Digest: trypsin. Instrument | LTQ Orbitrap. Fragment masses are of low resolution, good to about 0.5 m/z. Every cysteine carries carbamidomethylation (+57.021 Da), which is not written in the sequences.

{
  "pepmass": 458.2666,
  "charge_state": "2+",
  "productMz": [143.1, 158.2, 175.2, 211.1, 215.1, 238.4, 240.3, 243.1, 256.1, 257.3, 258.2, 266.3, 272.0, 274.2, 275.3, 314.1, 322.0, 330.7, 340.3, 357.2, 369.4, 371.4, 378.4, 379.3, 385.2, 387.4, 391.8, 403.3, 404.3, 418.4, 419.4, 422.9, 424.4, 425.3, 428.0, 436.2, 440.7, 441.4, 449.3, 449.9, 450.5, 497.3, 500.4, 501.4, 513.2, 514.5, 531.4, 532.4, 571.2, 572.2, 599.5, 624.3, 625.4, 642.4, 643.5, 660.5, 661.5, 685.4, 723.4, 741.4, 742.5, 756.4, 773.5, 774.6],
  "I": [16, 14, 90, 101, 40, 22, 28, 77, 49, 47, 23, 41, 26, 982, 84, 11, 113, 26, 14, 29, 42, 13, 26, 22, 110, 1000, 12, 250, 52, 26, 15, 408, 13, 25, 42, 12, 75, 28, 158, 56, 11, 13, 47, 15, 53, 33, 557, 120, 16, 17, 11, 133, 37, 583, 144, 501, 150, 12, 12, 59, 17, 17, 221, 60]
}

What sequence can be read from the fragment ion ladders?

Given a precursor m/z of 458.2666 and a charge of 2+, the neutral mass equals 914.519 Da.

y ladder, starting at 19.018 for water plus a proton, read from the C-terminus:
y1 175.2: +156.2 = R
y2 274.2: +99.0 = V
y3 403.3: +129.1 = E
y4 531.4: +128.1 = K/Q
y5 660.5: +129.1 = E
y6 773.5: +113.0 = L/I
From the final y ion to the full peptide (MH+): 142.0 = possibly A + A

Reading from the N-terminal end, the b series starts at a proton (1.007):
b(n) 385.2: +384.2 = a gap, left open
b(n) 642.4: +257.2 = perhaps A + W, or C(+57.02) + P, or E + K/Q, or R + T (order unknown)
b(n) 741.4: +99.0 = V
Taking water and the last b ion from MH+ leaves 156.1 = R

Putting the steps together: [142.0]LE(K/Q)EVR. This is not a full sequence. Leu and Ile weigh the same, so both are written L.

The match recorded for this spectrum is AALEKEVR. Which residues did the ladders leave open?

Gap 142.0 -> AA (142.074)
Whole peptide: calculated 914.519 Da, measured 914.519.

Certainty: almost certain, 99%
Fragment annotation: 387.4 is y6^2, 274.2 is y2, 642.4 is b6, 531.4 is y4, 660.5 is y5, 422.9 is y7^2, 403.3 is y3, 773.5 is y6, 449.3 is parent-18^2, 661.5 is y5 iso1, 643.5 is b6 iso1, 624.3 is b6-18, 532.4 is y4 iso1, 322.0 is b6^2 or y5-18^2, 385.2 is b4, 175.2 is y1, 774.6 is y6 iso1, 741.4 is b7, 404.3 is y3 iso1, 266.3 is y4^2, 514.5 is y4-17, 357.2 is a4, 330.7 is y5^2, 742.5 is b7 iso1